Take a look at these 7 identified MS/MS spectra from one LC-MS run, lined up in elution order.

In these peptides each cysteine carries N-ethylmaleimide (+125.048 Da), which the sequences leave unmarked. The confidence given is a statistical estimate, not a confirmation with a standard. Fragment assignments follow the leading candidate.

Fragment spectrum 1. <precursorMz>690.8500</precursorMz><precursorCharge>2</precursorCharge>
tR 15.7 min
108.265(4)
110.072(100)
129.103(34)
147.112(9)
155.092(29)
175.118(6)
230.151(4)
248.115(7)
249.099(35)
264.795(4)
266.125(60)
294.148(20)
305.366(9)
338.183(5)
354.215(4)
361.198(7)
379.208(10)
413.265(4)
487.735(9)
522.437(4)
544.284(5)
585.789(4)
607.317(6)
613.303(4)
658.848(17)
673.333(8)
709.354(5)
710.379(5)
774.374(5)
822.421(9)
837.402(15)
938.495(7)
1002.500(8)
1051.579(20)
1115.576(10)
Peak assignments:
  147.112 y1+
  294.148 y2+
  544.284 y4+
  673.333 y5+
  774.374 y6+
  1002.500 y8+
  1115.576 y9+
  266.125 b2+
  379.208 b3+
  607.317 b5+
  837.402 b7+
  487.735 b8++
  129.103 y1-H2O+
  230.151 y2-CH4SO+
  710.379 y6-CH4SO+
  938.495 y8-CH4SO+
  1051.579 y9-CH4SO+
  248.115 b2-H2O+
  249.099 b2-NH3+
  361.198 b3-H2O+
  658.848 precursor-CH4SO++
  110.072 imm H
Possible identities:
  HQIVETEHLM(+15.99)K	high
Bond coverage: 8 of 10 | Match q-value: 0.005

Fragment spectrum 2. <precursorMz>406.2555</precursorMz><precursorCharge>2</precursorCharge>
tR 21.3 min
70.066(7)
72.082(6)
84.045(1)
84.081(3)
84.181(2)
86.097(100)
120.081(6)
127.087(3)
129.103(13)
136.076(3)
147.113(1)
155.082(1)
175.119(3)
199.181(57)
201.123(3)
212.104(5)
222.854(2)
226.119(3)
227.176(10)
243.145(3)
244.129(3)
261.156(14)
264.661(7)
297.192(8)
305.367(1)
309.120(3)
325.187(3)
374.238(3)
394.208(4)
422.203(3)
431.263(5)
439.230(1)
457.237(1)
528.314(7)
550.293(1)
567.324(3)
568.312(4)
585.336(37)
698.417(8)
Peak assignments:
  147.113 y1+
  261.156 y2+
  374.238 y3+
  431.263 y4+
  528.314 y5+
  264.661 y5++
  585.336 y6+
  698.417 y7+
  227.176 b2+
  129.103 y1-H2O+
  243.145 y2-H2O+
  244.129 y2-NH3+
  568.312 y6-NH3+
  199.181 a2+
  127.087 GP-CO internal
  155.082 GP internal
  212.104 GPG internal
  325.187 LGPG internal
  70.066 imm P
  84.081 imm K-NH3
  86.097 imm L/I
Possible identities:
  LLGPGLNK	high
Bond coverage: 7 of 7 | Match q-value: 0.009

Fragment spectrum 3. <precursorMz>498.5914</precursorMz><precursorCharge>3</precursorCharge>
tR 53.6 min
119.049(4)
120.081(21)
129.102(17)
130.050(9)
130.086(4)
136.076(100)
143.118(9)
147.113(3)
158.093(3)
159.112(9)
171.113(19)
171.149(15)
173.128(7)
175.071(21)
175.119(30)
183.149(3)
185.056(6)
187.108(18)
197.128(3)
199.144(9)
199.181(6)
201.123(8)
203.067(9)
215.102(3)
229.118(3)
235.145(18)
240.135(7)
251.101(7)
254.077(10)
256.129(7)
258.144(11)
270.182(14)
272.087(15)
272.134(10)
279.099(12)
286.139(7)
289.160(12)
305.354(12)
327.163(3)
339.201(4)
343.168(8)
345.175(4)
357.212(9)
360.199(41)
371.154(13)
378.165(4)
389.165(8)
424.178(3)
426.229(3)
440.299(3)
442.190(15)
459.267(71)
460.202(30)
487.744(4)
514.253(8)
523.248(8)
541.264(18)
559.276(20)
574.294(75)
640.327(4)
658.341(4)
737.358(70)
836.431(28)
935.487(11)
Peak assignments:
  175.119 y1+
  289.160 y2+
  360.199 y3+
  459.267 y4+
  574.294 y5+
  737.358 y6+
  836.431 y7+
  935.487 y8+
  203.067 b2+
  389.165 b4+
  460.202 b5+
  559.276 b6+
  658.341 b7+
  158.093 y1-NH3+
  272.134 y2-NH3+
  185.056 b2-H2O+
  272.087 b3-H2O+
  371.154 b4-H2O+
  442.190 b5-H2O+
  541.264 b6-H2O+
  640.327 b7-H2O+
  175.071 a2+
  143.118 VA-CO internal
  159.112 SV-CO internal
  171.113 VA internal
  171.149 VV-CO internal
  187.108 SV internal
  199.144 VV internal
  215.102 DV internal
  240.135 SVA-H2O internal
  251.101 YD-CO internal
  258.144 SVA internal
  270.182 VAV internal
  279.099 YD internal
  286.139 DVA internal
  345.175 SSVA internal
  357.212 SVAV internal
  378.165 VYD internal
  136.076 imm Y
Possible identities:
  DSSVAVVVYDVANR	high
Bond coverage: 11 of 13 | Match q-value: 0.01

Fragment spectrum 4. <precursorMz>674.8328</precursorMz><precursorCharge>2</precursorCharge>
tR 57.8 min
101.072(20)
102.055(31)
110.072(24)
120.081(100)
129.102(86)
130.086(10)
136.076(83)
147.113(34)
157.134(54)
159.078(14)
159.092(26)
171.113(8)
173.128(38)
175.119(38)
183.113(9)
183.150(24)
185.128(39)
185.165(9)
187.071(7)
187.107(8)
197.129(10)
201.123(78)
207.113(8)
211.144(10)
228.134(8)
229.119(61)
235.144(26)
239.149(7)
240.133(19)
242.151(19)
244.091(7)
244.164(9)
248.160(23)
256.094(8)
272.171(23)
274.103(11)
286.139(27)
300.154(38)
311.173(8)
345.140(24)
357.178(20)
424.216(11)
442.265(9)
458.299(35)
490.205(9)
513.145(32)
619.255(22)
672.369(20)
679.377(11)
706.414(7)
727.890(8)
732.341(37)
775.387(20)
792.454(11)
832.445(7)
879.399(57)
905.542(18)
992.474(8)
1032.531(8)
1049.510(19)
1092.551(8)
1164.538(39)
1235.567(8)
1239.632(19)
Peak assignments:
  175.119 y1+
  490.205 y3+
  619.255 y4+
  732.341 y5+
  879.399 y6+
  992.474 y7+
  1049.510 y8+
  1164.538 y9+
  1235.567 y10+
  185.128 b2+
  300.154 b3+
  357.178 b4+
  157.134 a2+
  244.091 ADG internal
  286.139 DGL internal
  102.055 imm E
  120.081 imm F
Possible identities:
  LADGLFLESCR	high
Bond coverage: 9 of 10 | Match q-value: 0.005

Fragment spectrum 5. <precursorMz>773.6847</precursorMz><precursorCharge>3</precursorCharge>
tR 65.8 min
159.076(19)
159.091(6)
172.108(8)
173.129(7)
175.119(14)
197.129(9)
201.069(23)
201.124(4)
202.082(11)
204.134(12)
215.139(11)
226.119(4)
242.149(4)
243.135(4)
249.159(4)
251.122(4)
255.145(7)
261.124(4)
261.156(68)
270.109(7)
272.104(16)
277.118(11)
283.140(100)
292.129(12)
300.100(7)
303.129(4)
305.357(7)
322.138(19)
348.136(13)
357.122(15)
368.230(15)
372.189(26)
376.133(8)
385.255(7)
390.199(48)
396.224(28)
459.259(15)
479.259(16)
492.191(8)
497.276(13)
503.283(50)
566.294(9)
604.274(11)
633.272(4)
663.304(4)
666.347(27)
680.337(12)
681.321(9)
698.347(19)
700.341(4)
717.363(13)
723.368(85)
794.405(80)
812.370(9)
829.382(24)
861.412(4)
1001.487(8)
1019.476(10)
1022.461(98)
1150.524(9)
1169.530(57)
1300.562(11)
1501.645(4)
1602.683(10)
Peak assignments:
  204.134 y2+
  261.156 y3+
  390.199 y4+
  503.283 y5+
  666.347 y6+
  723.368 y7+
  794.405 y8+
  1022.461 y9+
  1169.530 y10+
  1300.562 y11+
  1501.645 y13+
  1602.683 y14+
  159.076 b2+
  322.138 b3+
  604.274 b6+
  717.363 b7+
  1019.476 b10+
  1150.524 b11+
  372.189 y4-H2O+
  197.129 IT-H2O internal
  202.082 SN internal
  215.139 IT internal
  242.149 QI internal
  243.135 LE internal
  261.124 YP internal
  272.104 CA-CO internal
  283.140 PGQ internal
  292.129 AGY internal
  300.100 CA internal
  303.129 TSN internal
  348.136 FC-CO internal
  357.122 CAG internal
  376.133 FC internal
  396.224 PGQI internal
Possible identities:
  SAYPGQITSNMFCAGYLEGGK	high
Bond coverage: 15 of 20 | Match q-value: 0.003

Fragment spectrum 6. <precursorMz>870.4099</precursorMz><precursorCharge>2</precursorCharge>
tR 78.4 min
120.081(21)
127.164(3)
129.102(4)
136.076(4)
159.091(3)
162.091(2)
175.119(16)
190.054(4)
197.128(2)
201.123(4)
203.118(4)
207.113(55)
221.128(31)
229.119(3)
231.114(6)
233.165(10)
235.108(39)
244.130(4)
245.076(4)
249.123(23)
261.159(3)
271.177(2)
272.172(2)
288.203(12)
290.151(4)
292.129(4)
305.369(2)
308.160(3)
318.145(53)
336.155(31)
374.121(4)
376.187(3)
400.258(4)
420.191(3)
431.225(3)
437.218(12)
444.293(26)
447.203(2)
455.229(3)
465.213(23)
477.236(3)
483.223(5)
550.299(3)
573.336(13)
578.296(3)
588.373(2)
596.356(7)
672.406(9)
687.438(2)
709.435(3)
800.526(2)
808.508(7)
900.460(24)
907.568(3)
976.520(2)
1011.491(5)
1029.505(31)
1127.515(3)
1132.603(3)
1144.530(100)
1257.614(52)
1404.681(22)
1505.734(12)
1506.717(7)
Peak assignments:
  175.119 y1+
  288.203 y2+
  444.293 y4+
  573.336 y5+
  672.406 y6+
  900.460 y7+
  1029.505 y8+
  1144.530 y9+
  1257.614 y10+
  1404.681 y11+
  1505.734 y12+
  235.108 b2+
  336.155 b3+
  483.223 b4+
  271.177 y2-NH3+
  1011.491 y8-H2O+
  318.145 b3-H2O+
  465.213 b4-H2O+
  578.296 b5-H2O+
  207.113 a2+
  308.160 a3+
  455.229 a4+
  201.123 ID-CO internal
  221.128 FT-CO internal
  229.119 ID internal
  231.114 FT-H2O internal
  233.165 FI-CO internal
  245.076 DE internal
  249.123 FT internal
  261.159 FI internal
  376.187 FID internal
  477.236 TFID internal
  120.081 imm F
Possible identities:
  SFTFIDECVEGVLR	fairly high
Bond coverage: 11 of 13 | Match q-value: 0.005

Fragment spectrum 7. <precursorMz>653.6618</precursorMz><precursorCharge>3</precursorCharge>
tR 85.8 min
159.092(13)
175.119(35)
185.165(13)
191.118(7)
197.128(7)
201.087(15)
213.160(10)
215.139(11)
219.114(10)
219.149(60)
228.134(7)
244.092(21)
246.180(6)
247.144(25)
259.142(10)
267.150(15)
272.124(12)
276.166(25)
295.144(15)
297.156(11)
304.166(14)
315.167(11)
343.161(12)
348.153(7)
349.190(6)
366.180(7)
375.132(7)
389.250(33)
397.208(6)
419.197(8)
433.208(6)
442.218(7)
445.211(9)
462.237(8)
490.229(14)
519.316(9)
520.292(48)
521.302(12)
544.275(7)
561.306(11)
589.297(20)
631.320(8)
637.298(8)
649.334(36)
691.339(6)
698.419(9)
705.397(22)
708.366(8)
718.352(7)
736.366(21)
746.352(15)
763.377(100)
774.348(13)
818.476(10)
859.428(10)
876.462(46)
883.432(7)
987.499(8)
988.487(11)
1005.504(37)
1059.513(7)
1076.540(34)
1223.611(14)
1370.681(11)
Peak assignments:
  175.119 y1+
  276.166 y2+
  389.250 y3+
  520.292 y4+
  649.334 y5+
  763.377 y6+
  876.462 y7+
  1005.504 y8+
  1076.540 y9+
  1223.611 y10+
  1370.681 y11+
  247.144 b2+
  433.208 b4+
  490.229 b5+
  589.297 b6+
  736.366 b7+
  883.432 b8+
  259.142 y2-NH3+
  631.320 y5-H2O+
  746.352 y6-NH3+
  859.428 y7-NH3+
  987.499 y8-H2O+
  1059.513 y9-NH3+
  718.352 b7-H2O+
  219.149 a2+
  462.237 a5+
  561.306 a6+
  191.118 FA-CO internal
  197.128 LT-H2O internal
  201.087 AE internal
  215.139 LT internal
  219.114 FA internal
  228.134 LN internal
  244.092 NE internal
  267.150 FF-CO internal
  272.124 DGV internal
  295.144 FF internal
  304.166 GVF internal
  343.161 VADG internal
  348.153 FAE internal
  366.180 FFA internal
  375.132 NEM internal
Possible identities:
  FVADGVFFAELNEMLTR	high
Bond coverage: 14 of 16 | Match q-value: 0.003

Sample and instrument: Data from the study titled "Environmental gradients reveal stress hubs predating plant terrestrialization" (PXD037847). Conditions of this sample: organism: Mesotaenium endlicherianum; medium: Woods Hole medium; time: 23 days growth; setting: 22 °C, 70-80 µmol photons m-2 s-1. The protease used was trypsin. MS2 spectra: HCD, acquired on Q Exactive HF.